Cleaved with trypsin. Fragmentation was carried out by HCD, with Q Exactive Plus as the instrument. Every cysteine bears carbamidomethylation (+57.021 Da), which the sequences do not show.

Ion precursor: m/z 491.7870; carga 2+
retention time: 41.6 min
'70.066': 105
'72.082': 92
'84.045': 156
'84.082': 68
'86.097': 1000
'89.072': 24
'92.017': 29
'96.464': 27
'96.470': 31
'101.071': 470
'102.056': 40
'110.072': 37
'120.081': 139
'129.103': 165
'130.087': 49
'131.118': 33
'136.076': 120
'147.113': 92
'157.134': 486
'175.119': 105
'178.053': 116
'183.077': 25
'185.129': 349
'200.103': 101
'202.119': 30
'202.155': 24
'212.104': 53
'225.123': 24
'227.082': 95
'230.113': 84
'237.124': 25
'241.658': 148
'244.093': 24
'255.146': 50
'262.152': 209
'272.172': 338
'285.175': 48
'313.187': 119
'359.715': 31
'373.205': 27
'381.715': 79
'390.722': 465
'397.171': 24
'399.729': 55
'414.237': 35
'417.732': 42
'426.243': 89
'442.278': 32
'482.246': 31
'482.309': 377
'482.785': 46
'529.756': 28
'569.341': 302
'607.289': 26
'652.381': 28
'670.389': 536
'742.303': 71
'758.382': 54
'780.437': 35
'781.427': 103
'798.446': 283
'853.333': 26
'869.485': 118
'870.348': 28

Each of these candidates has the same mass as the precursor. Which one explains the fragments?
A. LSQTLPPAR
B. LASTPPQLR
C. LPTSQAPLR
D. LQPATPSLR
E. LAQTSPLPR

Option E, LAQTSPLPR. Tally of matched b and y ions: 2 for A, 6 for B, 2 for C, 2 for D and 13 for E.

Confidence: 0.99
Matched peaks:
  86.10 L/I immonium
  670.39 y6+
  157.13 a2+
  101.07 Q immonium
  390.72 y7-H2O++
  482.31 y4+
  185.13 b2+
  272.17 y2+
  569.34 y5+
  798.45 y7+
  84.05 Q-NH3 immonium
  241.66 y4++
  313.19 b3+
  869.49 y8+
  70.07 P immonium
  175.12 y1+
  781.43 y7-NH3+
  200.10 internal AQ
  426.24 y8-H2O++
  230.11 internal QT
  399.73 y7++
  212.10 internal QT-H2O
  255.15 y2-NH3+
  285.18 y5++
  482.79 prec-H2O++
  780.44 y7-H2O+
  414.24 b4+
  202.12 internal QT-CO
  652.38 y6-H2O+